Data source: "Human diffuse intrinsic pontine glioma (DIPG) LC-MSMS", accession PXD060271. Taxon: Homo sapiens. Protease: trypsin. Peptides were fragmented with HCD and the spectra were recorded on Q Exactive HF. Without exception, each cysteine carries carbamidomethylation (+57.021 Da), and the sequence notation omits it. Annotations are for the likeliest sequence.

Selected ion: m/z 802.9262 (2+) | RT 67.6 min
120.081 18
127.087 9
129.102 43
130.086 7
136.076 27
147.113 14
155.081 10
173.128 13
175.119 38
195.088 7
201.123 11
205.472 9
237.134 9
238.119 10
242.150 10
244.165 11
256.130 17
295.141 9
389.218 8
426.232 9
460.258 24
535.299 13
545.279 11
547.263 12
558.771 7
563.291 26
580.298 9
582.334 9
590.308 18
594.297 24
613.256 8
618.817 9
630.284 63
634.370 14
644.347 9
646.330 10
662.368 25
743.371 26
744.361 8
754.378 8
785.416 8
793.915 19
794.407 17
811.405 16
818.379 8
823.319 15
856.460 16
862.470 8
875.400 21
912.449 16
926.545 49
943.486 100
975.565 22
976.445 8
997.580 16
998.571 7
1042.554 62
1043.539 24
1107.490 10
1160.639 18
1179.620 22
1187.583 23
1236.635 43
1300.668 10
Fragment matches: y1 = 175.119, y5 = 630.284, y6 = 743.371, y7 = 856.460, y8 = 943.486, y9 = 1042.554, y10 = 1179.620, y10^2+ = 590.308, y11 = 1236.635, y11^2+ = 618.817, b2 = 155.081, b3 = 256.130, b5 = 426.232, b6 = 563.291, b7 = 662.368, b9 = 862.470, b10 = 975.565, y5-17 = 613.256, b3-18 = 238.119, b6-18 = 545.279, b7-18 = 644.347, a2 = 127.087, a6 = 535.299, a7 = 634.370, parent-18^2+ = 793.915, parent-17^2+ = 794.407, internal SL-28 = 173.128, internal GH = 195.088, internal SL = 201.123, internal HV = 237.134
Best match: GPTLGHVSLLPENDR [near certain, 99%]
Elemental formula: C69H113N21O23 | Precursor mass error: +3.8 ppm | Bonds covered: 10 of 14 | Precursor neutral mass: 1603.838 Da | Stretches of unproven order: G1-P2, P11-D14